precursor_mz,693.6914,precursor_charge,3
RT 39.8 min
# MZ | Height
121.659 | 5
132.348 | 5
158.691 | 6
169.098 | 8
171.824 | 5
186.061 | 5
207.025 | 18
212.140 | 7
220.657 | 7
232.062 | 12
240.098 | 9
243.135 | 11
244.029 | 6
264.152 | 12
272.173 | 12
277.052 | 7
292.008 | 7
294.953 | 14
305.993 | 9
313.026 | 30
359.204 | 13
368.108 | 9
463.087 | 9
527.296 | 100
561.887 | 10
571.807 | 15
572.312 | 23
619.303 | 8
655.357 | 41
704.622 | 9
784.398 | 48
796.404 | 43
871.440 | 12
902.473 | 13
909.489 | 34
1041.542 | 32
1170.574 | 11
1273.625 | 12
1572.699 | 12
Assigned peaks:
272.173	y2 +PR
359.204	y3 +S
527.296	y5 +PA
264.152	y5(2+)
655.357	y6 +Q
784.398	y7 +E
1041.542	y10 +GSL
1170.574	y11 +E
796.404	b7
909.489	b8 +L
169.098	internal PA
243.135	internal LE
Rank 1: IRDPEQGLEGSLEQPASPR, probability 90%
Mods: none
Elemental formula: C87H143N27O32
Mass error: +6.3 ppm
Matched intensity: 56%
Cleavages seen: 8 of 18
Precursor neutral mass: 2078.052 Da

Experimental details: Taxon: Homo sapiens. The fragmentation method was HCD.